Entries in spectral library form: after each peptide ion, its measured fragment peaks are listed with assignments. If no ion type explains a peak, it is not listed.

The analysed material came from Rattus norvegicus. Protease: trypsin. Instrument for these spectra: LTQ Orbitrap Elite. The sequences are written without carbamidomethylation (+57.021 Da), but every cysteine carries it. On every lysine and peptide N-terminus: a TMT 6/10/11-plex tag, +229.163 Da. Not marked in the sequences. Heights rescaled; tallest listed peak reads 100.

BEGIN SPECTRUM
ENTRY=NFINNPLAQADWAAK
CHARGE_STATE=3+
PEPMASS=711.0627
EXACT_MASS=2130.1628
#, m/z, int, assignment
1, 120.081, 9, immonium F
2, 159.092, 35, immonium W
3, 183.149, 12, int PL-CO
4, 200.103, 13, int AQ
5, 211.144, 8, int PL
6, 229.094, 11, int NN
7, 230.170, 73, tag ion
8, 282.183, 12, int PLA
9, 344.214, 14, b1
10, 376.276, 81, y1
11, 447.313, 65, y2
12, 491.283, 36, b2
13, 518.349, 60, y3
14, 604.369, 19, b3
15, 704.428, 31, y4
16, 718.408, 60, b4
17, 832.451, 100, b5
END SPECTRUM
Match confidence: 99%

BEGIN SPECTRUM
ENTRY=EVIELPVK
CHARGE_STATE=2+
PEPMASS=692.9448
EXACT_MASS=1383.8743
#, m/z, int, assignment
1, 230.170, 78, tag ion
2, 243.135, 4, int IE
3, 331.218, 20, a1
4, 342.203, 4, int VIE
5, 359.213, 58, b1
6, 376.276, 58, y1
7, 430.286, 16, a2
8, 458.281, 46, b2
9, 475.345, 6, y2
10, 543.372, 7, a3
11, 571.364, 27, b3
12, 572.398, 100, y3
13, 672.413, 10, a4
14, 683.937, 3, p-H2O²⁺
15, 685.481, 22, y4
16, 700.409, 76, b4
17, 785.495, 7, a5
18, 813.492, 44, b5
19, 927.610, 15, y6
20, 1009.617, 5, b7
21, 1026.680, 9, y7
END SPECTRUM
Match confidence: 99%

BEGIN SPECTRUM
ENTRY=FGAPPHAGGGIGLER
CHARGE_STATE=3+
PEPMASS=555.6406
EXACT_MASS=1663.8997
#, m/z, int, assignment
1, 110.071, 8, immonium H
2, 120.081, 6, immonium F
3, 158.092, 4, y1-NH3
4, 175.119, 16, y1
5, 207.124, 3, int PH-CO
6, 230.170, 34, tag ion
7, 235.119, 2, int PH
8, 287.135, 2, y2-NH3
9, 418.734, 5, b6²⁺
10, 434.260, 10, b2
11, 457.241, 2, y4-NH3
12, 474.266, 2, y4
13, 477.302, 8, a3
14, 483.760, 3, y10²⁺
15, 505.297, 100, b3
16, 539.786, 3, b10²⁺
17, 580.811, 4, y12²⁺
18, 602.350, 6, b4
19, 644.372, 2, y6
20, 701.396, 4, y7
21, 758.416, 22, y8
22, 829.452, 32, y9
23, 966.511, 10, y10
24, 1063.563, 7, y11
END SPECTRUM
Match confidence: 99%

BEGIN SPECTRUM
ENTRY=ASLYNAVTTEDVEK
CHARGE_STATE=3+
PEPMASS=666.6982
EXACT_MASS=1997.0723
#, m/z, int, assignment
1, 102.055, 13, immonium E
2, 136.076, 51, immonium Y
3, 175.107, 9, int TT-CO
4, 185.092, 13, int TT-H2O
5, 201.124, 9, int SL
6, 203.103, 18, int TT
7, 230.170, 100, tag ion
8, 231.098, 11, int TE
9, 273.212, 12, a1
10, 278.114, 13, int YN
11, 346.126, 11, int TED
12, 376.276, 79, y1
13, 388.240, 13, b2
14, 447.173, 10, int TTED
15, 473.329, 38, a3
16, 487.312, 12, y2-H2O
17, 501.324, 63, b3
18, 505.318, 83, y2
19, 604.387, 29, y3
20, 664.387, 71, b4
21, 719.414, 48, y4
22, 778.430, 90, b5
23, 821.473, 15, a6
24, 848.459, 32, y5
25, 849.466, 95, b6
26, 948.535, 24, b7
27, 1050.553, 34, y7
END SPECTRUM
Match confidence: 99%

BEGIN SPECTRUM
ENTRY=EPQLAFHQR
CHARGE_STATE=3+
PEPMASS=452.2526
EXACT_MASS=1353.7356
#, m/z, int, assignment
1, 110.071, 44, immonium H
2, 120.081, 67, immonium F
3, 175.119, 26, y1
4, 220.622, 23, y3²⁺
5, 230.170, 100, tag ion
6, 286.151, 7, y2-NH3
7, 294.156, 6, y4²⁺
8, 303.177, 15, y2
9, 331.218, 12, a1
10, 356.172, 8, int AFH
11, 359.213, 74, b1
12, 423.210, 11, y3-NH3
13, 440.237, 36, y3
14, 456.266, 17, b2
15, 556.330, 19, a3
16, 584.324, 71, b3
17, 587.305, 44, y4
18, 641.317, 7, y5-NH3
19, 658.342, 46, y5
20, 669.413, 8, a4
21, 697.408, 12, b4
22, 768.446, 9, b5
23, 771.425, 16, y6
END SPECTRUM
Match confidence: 99%